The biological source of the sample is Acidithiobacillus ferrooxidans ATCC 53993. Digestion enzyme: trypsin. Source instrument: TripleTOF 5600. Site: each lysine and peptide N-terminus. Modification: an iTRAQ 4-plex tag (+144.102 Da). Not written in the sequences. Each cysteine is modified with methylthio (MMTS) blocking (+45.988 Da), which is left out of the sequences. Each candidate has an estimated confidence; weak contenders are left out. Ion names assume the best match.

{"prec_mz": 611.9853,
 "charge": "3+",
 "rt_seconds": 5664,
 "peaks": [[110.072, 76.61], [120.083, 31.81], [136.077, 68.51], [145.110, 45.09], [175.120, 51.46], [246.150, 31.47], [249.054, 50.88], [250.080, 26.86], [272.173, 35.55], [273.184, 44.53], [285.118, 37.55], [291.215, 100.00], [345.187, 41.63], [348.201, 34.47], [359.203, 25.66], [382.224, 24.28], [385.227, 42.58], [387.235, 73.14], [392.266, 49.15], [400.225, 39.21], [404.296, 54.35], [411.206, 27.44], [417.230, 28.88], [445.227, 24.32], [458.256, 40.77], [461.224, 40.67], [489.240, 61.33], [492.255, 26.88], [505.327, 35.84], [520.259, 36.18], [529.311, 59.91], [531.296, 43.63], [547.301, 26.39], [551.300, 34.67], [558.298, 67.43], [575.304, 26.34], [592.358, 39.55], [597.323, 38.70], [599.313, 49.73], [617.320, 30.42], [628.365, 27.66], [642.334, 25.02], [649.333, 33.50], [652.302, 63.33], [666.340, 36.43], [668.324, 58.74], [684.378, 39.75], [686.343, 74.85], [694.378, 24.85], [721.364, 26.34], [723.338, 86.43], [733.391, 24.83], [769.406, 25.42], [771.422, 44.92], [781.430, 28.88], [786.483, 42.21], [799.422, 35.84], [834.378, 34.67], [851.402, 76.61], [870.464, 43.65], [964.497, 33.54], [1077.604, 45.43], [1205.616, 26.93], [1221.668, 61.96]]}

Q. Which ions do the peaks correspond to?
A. y6 723.338, y7 851.402, b5 686.343, b2 387.235, immonium Y 136.077, y5 652.302, y4 489.240, y1 175.120, b4 599.313, whole tag 145.110, b7 870.464, int PDSLAI 597.323, b6 799.422, y7-NH3 834.378

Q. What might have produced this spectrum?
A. LEPDSLAIQAYGQER (near certain, 99%)

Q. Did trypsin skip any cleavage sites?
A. Zero missed sites.

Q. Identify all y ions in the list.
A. y1, y4, y5, y6 and y7.

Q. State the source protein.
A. CTP synthase (pyrG, B5EPM5), residues 447 to 461.